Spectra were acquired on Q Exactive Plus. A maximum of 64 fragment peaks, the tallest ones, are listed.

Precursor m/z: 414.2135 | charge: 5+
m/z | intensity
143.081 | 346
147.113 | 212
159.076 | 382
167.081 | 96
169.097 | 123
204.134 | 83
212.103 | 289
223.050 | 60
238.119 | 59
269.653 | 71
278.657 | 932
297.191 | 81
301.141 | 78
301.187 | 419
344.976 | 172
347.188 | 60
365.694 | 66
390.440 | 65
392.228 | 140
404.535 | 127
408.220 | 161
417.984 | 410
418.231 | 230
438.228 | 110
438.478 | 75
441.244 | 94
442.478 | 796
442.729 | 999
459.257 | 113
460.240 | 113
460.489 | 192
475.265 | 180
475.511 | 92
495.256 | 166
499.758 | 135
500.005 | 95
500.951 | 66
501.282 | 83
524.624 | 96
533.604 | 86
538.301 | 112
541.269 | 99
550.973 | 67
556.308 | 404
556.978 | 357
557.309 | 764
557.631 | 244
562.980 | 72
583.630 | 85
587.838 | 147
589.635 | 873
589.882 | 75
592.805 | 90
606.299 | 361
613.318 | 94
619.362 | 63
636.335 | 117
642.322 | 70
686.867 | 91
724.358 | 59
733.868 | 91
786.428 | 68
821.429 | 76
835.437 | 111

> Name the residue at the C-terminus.
Lysine (K).

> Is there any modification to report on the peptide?
Yes, it has phosphorylation on S9.

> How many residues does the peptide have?
21 residues in total.

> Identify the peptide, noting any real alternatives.
AASAPAKES(+79.97)PKKGAHPGTPGK
Estimated confidence: 95%

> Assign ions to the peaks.
y6^2+ at 278.66 | y3 at 301.19 | y6 at 556.31 | AS internal at 159.08 | b2 at 143.08 | b3-18 at 212.10 | y1 at 147.11 | y10^2+ at 475.27 | y12^2+ at 587.84 | y12^3+ at 392.23 | AP internal at 169.10 | y5 at 459.26 | y6-18 at 538.30 | y5-18 at 441.24 | y18^3+ at 613.32 | y14-98^2+ at 686.87 | y15^3+ at 533.60 | y2 at 204.13 | PAK internal at 297.19 | y9 at 821.43 | y6-18^2+ at 269.65 | y19^3+ at 642.32 | y16-98^2+ at 786.43 | PKKGAH internal at 619.36 | y7^2+ at 347.19

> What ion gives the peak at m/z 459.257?
m/z 459.257 = y5; the last 5 residues (GTPGK), charge 1+.